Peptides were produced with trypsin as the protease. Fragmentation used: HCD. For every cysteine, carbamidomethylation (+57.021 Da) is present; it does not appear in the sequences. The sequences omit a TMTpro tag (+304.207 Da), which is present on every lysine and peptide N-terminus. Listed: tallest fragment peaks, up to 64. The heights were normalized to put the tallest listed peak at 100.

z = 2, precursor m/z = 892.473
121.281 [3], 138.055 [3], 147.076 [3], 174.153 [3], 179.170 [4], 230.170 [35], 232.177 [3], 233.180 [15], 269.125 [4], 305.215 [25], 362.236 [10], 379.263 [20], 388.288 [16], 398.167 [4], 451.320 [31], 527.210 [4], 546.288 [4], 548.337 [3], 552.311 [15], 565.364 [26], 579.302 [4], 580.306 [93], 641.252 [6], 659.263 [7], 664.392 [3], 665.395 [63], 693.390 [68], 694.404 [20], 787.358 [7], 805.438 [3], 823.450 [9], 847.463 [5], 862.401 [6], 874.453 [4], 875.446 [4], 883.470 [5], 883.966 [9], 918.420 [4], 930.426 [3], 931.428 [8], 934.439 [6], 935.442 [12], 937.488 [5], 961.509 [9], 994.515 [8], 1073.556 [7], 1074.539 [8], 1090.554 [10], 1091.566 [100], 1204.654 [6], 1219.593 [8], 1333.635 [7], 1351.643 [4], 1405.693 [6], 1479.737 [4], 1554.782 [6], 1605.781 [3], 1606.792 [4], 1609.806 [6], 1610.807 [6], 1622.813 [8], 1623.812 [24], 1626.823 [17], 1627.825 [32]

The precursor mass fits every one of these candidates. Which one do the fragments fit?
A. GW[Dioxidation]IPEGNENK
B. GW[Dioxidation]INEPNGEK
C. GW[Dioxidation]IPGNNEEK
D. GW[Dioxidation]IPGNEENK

GW[Dioxidation]IPGNEENK (D). b and y ions matched to peaks: 13 for A, 8 for B, 13 for C and 17 for D.

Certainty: probable
Annotated peaks: 451.320: y(1)+, 565.364: y(2)+, 694.404: y(3)+, 823.450: y(4)+, 937.488: y(5)+, 994.515: y(6)+, 1091.566: y(7)+, 546.288: y(7)++, 1204.654: y(8)+, 362.236: b(1)+, 580.306: b(2)+, 693.390: b(3)+, 847.463: b(5)+, 961.509: b(6)+, 1090.554: b(7)+, 1219.593: b(8)+, 1333.635: b(9)+, 548.337: y(2)-NH3+, 805.438: y(4)-H2O+, 1073.556: y(7)-H2O+, 1074.539: y(7)-NH3+, 1405.693: y(9)-NH3+, 552.311: a(2)+, 665.395: a(3)+, 883.470: precursor-H2O++, 883.966: precursor-NH3++, 269.125: internal PGN, 398.167: internal PGNE, 527.210: internal PGNEE, 641.252: internal PGNEEN, 305.215: intact tag